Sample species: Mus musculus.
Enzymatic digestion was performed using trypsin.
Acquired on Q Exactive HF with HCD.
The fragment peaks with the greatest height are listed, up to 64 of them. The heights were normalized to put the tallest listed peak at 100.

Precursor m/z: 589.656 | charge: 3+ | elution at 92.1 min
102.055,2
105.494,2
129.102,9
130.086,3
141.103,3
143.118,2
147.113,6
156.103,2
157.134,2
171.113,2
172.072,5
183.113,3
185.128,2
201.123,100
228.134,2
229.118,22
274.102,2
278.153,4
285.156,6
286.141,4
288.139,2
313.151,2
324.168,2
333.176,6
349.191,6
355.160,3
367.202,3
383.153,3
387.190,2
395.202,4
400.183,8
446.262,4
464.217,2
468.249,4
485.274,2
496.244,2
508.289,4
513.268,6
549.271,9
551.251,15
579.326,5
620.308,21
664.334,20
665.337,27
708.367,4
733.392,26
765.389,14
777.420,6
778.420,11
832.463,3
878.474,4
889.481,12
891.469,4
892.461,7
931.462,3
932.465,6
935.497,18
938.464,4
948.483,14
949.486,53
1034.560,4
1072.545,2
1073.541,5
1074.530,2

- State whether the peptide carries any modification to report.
  No modifications to list.

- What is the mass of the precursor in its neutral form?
  1765.946 Da; that is (m/z − 1.00728) times 3.

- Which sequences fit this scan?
  VSHALAEGLGVIACIGEK
Posterior probability: 0.99

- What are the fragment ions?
  102.055	immonium E
129.102	y1-H2O
130.086	y1-NH3
147.113	y1
228.134	int(GLG)
288.139	int(IAC)
324.168	b3
333.176	y3
367.202	y7++
395.202	b4
446.262	y4
468.249	b10++
508.289	b5
549.271	y5
579.326	b6
620.308	y6
708.367	b7
733.392	y7
765.389	b8
832.463	y8
878.474	b9
889.481	y9
935.497	b10
1034.560	b11
Likely interfering peptide: DIGNIISDAMK/2 at m/z 588.80, with b2 229.118, y2 278.153, b3 286.141, y3 349.191, b4 400.183, y4 464.217, b5 513.268, y5 551.251, y6 664.334, y7 777.420, y9 948.483